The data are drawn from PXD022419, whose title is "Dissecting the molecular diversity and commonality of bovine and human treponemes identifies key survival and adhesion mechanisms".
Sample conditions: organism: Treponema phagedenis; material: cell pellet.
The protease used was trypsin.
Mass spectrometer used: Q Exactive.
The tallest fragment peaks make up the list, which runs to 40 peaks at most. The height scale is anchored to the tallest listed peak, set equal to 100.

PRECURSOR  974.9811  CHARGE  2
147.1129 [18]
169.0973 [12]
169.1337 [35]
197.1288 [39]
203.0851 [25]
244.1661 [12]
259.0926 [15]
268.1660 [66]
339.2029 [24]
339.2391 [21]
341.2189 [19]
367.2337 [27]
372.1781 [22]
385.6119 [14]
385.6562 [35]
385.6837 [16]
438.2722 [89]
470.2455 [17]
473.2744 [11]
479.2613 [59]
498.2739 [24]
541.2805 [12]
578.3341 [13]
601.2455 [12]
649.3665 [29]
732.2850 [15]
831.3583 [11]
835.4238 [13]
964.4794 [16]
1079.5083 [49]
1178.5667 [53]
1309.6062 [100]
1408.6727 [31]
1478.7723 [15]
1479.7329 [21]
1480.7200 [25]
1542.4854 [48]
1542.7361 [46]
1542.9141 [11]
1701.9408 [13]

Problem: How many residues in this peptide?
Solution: The peptide is 19 residues long.

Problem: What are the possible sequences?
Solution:
  AMAPVAVMVDEADAVFNAK (0.99)

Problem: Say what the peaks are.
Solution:
147.1129 → y1
479.2613 → y4
578.3341 → y5
649.3665 → y6
835.4238 → y8
964.4794 → y9
1079.5083 → y10
1178.5667 → y11
1309.6062 → y12
1408.6727 → y13
1479.7329 → y14
203.0851 → b2
470.2455 → b5
541.2805 → b6
169.0973 → internal AP
169.1337 → internal PV-28
197.1288 → internal PV
268.1660 → internal APV
339.2029 → internal APVA
367.2337 → internal PVAV
498.2739 → internal PVAVM

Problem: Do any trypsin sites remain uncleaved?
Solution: No missed sites.

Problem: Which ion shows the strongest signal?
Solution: The ion observed at m/z 1309.6062 is y12. It represents the last 12 residues (MVDEADAVFNAK), charge 1+.